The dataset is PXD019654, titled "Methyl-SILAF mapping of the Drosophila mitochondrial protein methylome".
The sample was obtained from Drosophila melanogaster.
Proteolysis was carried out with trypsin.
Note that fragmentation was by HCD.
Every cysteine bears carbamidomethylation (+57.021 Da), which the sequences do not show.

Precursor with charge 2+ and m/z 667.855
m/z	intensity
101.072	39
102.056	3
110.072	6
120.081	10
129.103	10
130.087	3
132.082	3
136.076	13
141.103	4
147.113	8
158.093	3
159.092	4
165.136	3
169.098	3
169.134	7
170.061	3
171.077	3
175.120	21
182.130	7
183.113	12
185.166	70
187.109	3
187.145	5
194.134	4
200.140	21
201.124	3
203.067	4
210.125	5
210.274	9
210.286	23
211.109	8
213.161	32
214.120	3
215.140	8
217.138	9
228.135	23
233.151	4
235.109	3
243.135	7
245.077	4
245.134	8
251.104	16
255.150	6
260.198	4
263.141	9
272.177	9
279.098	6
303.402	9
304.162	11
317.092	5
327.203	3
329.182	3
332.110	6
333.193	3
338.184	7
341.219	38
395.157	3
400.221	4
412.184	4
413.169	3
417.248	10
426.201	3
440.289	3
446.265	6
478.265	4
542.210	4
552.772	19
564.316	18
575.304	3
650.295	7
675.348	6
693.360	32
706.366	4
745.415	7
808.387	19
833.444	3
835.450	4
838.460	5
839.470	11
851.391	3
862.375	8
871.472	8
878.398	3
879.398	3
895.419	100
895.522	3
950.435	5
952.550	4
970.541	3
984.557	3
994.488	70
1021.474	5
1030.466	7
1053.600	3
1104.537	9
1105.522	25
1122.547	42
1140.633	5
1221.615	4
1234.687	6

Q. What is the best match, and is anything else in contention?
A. LVQVSDEFLER
ID confidence: 99%

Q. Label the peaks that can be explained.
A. imm. Q 101.072 | imm. E 102.056 | imm. F 120.081 | y1-NH3 158.093 | int. VS-H2O 169.098 | y1 175.120 | a2 185.166 | int. VS 187.109 | int. VQ-CO 200.140 | int. SD 203.067 | b2 213.161 | int. LE-CO 215.140 | int. VQ 228.135 | int. LE 243.135 | int. DE 245.077 | y2 304.162 | int. VQV 327.203 | int. SDE 332.110 | b3 341.219 | y3-NH3 400.221 | y3 417.248 | b4 440.289 | y9-H2O^2 552.772 | y4 564.316 | y5-H2O 675.348 | y5 693.360 | y6 808.387 | y7-NH3 878.398 | y7-NH3 13C 879.398 | y7 895.419 | y8 994.488 | y9-H2O 1104.537 | y9-NH3 1105.522 | y9 1122.547 | y10 1221.615

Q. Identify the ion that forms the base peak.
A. The signal at m/z 895.419 is annotated y7: the last 7 residues (SDEFLER), charge 1+.

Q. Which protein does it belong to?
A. Probable cytochrome P450 12e1, mitochondrial (Cyp12e1, Q9VGZ0), residues 167 to 177.

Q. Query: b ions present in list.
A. b2, b3 and b4.

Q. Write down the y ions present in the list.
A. y1, y2, y3, y4, y5, y6, y7, y8, y9 and y10.